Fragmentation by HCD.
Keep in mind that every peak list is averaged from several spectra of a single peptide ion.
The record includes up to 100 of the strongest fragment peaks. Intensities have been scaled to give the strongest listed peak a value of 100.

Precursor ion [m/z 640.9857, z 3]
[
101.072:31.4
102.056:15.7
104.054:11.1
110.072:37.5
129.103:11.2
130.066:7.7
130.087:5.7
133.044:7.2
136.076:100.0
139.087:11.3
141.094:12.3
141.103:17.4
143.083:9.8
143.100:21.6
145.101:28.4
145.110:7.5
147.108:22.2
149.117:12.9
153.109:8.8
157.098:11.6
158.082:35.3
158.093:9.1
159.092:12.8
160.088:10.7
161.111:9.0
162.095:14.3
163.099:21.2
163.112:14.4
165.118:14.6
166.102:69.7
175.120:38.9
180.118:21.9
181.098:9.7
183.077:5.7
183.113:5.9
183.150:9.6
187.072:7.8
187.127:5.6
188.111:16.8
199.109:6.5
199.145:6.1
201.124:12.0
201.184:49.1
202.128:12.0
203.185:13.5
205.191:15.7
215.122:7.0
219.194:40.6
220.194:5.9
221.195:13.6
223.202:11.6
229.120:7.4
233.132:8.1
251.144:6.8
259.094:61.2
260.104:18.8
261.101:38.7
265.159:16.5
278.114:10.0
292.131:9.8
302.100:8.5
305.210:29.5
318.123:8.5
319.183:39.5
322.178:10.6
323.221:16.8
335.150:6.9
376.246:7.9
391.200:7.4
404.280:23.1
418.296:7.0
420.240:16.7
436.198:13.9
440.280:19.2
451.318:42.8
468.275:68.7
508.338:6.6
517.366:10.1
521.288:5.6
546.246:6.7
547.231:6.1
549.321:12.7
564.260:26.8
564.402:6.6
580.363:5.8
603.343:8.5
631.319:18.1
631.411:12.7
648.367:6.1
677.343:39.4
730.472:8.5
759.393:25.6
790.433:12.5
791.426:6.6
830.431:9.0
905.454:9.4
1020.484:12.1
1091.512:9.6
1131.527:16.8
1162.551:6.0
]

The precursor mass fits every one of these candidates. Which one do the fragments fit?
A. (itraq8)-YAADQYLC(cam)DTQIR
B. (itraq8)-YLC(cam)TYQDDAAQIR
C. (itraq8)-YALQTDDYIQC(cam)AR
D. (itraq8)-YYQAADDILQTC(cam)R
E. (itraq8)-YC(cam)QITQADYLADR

D - (itraq8)-YYQAADDILQTC(cam)R. Matching b and y ions: 3 for A, 2 for B, 2 for C, 14 for D and 3 for E.

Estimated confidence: 0.99
Fragment matches: 175.120 = y1, 335.150 = y2, 436.198 = y3, 564.260 = y4, 677.343 = y5, 790.433 = y6, 905.454 = y7, 1020.484 = y8, 1091.512 = y9, 1162.551 = y10, 468.275 = b1, 759.393 = b3, 830.431 = b4, 1131.527 = b7, 158.093 = y1-NH3, 318.123 = y2-NH3, 546.246 = y4-H2O, 547.231 = y4-NH3, 440.280 = a1, 603.343 = a2, 302.100 = int. ADD, 101.072 = immonium Q, 133.044 = immonium C(cam), 136.076 = immonium Y, 305.210 = cleaved tag, 791.426 = y6 13C